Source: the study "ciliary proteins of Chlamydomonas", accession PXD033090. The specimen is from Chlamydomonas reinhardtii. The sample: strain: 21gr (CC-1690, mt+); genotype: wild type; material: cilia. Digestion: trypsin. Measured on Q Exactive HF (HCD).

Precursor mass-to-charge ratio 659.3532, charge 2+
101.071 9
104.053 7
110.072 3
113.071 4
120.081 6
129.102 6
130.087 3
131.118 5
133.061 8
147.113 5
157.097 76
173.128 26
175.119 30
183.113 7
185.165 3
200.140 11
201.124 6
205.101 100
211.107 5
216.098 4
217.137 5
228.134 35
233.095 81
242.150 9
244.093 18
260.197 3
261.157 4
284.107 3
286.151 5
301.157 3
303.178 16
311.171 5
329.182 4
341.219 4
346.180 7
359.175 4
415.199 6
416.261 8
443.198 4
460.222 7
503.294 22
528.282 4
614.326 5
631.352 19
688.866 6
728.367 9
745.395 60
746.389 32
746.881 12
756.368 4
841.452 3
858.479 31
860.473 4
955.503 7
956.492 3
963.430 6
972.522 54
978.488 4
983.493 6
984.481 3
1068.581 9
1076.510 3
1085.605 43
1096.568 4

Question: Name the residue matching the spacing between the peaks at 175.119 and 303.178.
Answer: It works out to 128.059, which fits glutamine (Q) (residue mass 128.059).

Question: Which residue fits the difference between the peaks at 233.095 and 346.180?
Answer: The peaks are 113.085 apart, matching leucine or isoleucine (L/I) with residue mass 113.084.

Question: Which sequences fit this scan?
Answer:
1. TMLNLNQSIQR (very strong, 99%)

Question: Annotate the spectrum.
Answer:
ion	m/z
y1	175.119
y2	303.178
y3	416.261
y4	503.294
y5	631.352
y6	745.395
y7	858.479
y8	972.522
y9	1085.605
b2	233.095
b3	346.180
b4	460.222
y2-NH3	286.151
y5-NH3	614.326
y6-NH3	728.367
y7-NH3	841.452
y8-NH3	955.503
y9-NH3	1068.581
b4-NH3	443.198
a2	205.101
internal-SI-CO	173.128
internal-SI-H2O	183.113
internal-LN-CO	200.140
internal-SI	201.124
internal-QS	216.098
internal-LN	228.134
internal-IQ	242.150
internal-QSI-H2O	311.171
internal-QSI	329.182
internal-LNL	341.219
internal-MLN	359.175
immonium Q	101.071
immonium M	104.053

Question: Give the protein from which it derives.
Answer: Dynein-1-alpha heavy chain, flagellar inner arm I1 complex (DHC1, Q9SMH3), residues 1095 to 1105; the same sequence is also encoded elsewhere (other genes: 1).

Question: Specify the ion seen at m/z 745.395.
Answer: At m/z 745.395: y6, corresponding to the last 6 residues (NQSIQR), charge 1+.